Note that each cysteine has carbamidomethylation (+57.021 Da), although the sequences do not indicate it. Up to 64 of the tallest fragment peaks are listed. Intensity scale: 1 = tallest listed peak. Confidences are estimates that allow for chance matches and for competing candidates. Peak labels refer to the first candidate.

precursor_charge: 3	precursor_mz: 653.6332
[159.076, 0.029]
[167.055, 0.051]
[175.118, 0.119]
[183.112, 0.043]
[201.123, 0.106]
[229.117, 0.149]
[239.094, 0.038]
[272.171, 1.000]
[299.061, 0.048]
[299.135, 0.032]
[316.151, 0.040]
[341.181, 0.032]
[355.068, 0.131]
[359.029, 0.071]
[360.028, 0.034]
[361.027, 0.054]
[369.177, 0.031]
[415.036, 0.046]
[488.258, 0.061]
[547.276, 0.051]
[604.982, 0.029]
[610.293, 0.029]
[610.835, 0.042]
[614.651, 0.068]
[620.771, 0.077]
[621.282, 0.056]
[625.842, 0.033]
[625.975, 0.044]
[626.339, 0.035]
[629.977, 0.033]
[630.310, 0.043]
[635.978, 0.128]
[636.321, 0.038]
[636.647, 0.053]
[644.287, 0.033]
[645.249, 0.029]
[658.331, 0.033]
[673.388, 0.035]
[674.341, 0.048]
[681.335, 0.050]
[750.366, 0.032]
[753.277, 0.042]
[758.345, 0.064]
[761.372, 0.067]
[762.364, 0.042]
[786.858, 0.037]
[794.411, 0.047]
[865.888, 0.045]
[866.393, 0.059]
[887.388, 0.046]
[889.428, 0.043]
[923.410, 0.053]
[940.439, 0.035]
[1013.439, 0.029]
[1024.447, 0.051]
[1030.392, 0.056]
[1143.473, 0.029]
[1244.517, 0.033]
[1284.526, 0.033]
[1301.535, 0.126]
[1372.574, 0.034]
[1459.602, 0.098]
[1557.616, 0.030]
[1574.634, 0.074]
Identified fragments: y1+ = 175.118 | y2+ = 272.171 | y7+ = 758.345 | y8+ = 887.388 | y9+ = 1024.447 | y11+ = 1301.535 | y16++ = 865.888 | y17++ = 923.410 | b2+ = 229.117 | b3+ = 316.151 | b7+ = 658.331 | b15++ = 786.858 | y11-NH3+ = 1284.526 | b4-H2O+ = 369.177 | b12-H2O++ = 620.771 | b12-NH3++ = 621.282 | a2+ = 201.123 | internal SA = 159.076 | y16++ isotope = 866.393
Best match: IDSAGTINYHEGNEADPR, probability 0.99
PTMs: none
Chemical formula: C81H123N25O32
Intensity explained: 50%
Precursor neutral mass: 1957.878 Da
Residues the ladder does not order: A4-I7, N8-Y9, G12-A15

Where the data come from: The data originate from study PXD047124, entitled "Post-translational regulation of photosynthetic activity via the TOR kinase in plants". The material is from Nicotiana benthamiana. Sample conditions: material: leaf. For digestion, trypsin was used. Instrument used: Q Exactive. Fragmentation used: HCD.